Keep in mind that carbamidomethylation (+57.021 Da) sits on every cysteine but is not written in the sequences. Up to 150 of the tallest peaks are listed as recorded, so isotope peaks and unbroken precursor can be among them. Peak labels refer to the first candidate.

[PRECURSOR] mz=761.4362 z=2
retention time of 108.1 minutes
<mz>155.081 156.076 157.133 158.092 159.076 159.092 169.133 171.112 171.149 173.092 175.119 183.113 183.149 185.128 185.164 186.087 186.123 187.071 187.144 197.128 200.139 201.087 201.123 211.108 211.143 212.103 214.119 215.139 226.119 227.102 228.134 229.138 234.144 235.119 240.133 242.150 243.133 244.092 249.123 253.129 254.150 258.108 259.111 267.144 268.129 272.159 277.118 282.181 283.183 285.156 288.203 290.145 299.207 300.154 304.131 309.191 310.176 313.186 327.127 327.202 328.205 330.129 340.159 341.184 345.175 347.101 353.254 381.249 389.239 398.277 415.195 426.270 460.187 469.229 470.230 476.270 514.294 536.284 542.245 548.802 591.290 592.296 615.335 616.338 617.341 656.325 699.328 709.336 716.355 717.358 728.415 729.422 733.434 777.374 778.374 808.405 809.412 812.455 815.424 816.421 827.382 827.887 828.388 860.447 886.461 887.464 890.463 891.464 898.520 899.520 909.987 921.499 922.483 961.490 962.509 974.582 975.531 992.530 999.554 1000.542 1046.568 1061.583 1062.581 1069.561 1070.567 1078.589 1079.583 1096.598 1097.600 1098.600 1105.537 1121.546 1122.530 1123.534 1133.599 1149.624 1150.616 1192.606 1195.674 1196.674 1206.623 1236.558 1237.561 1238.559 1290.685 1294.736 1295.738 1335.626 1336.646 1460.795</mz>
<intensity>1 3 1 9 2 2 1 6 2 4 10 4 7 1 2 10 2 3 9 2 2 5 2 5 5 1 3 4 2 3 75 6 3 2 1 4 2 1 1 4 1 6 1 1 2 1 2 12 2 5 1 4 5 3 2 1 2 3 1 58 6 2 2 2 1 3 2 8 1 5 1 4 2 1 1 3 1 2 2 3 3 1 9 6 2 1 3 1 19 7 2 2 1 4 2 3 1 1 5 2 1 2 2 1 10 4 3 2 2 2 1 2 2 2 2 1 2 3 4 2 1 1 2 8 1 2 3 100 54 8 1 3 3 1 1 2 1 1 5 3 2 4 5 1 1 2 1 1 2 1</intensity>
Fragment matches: internal IA-CO 157.133 | y1-NH3+ 158.092 | internal VP-CO 169.133 | internal AV 171.112 | y1+ 175.119 | internal SL-H2O 183.113 | internal PI-CO 183.149 | internal IA 185.128 | internal NV-CO 186.123 | internal VP 197.128 | a2+ 200.139 | internal SL 201.123 | b2-NH3+ 211.108 | internal PI 211.143 | internal NV 214.119 | internal LE-CO 215.139 | b2+ 228.134 | b2+ 13C 229.138 | internal LE 243.133 | internal PIA 282.181 | internal PIA 13C 283.183 | y2+ 290.145 | a3+ 299.207 | b3-H2O+ 309.191 | b3-NH3+ 310.176 | internal NVV 313.186 | b3+ 327.202 | b3+ 13C 328.205 | internal VPIA 381.249 | a4+ 398.277 | b4+ 426.270 | internal PSLED 542.245 | y10++ 548.802 | y6-NH3+ 699.328 | y6+ 716.355 | y6+ 13C 717.358 | y7+ 815.424 | y7+ 13C 816.421 | y8+ 886.461 | y8+ 13C 887.464 | y9+ 999.554 | y10-H2O+ 1078.589 | y10-H2O+ 13C 1079.583 | y10+ 1096.598 | y10+ 13C 1097.600 | y10+ 13C2 1098.600 | y11+ 1195.674 | y11+ 13C 1196.674 | y12+ 1294.736 | y12+ 13C 1295.738
Sequences that fit:
1. LNVVPIAVPSLEDR, firm
PTMs: none; Calculated monoisotopic mass: 1520.8562 Da; Precursor mass error: +1.1 ppm; Bonds covered: 9 of 13; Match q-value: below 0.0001; From protein: Nif-specific regulatory protein (ntrX, Q5LRP0); Organism: Ruegeria pomeroyi; Precursor neutral mass: 1520.858 Da; Order not fixed by the main ion series: L1-N2, P9-E12

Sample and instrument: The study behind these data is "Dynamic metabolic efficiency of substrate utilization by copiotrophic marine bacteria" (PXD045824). The study's record names Alteromonas macleodii and Ruegeria pomeroyi DSS-3. Sample details: strain: DSS-3; material: cells; medium: acetate. Cleaved with trypsin. Instrument | Orbitrap Fusion.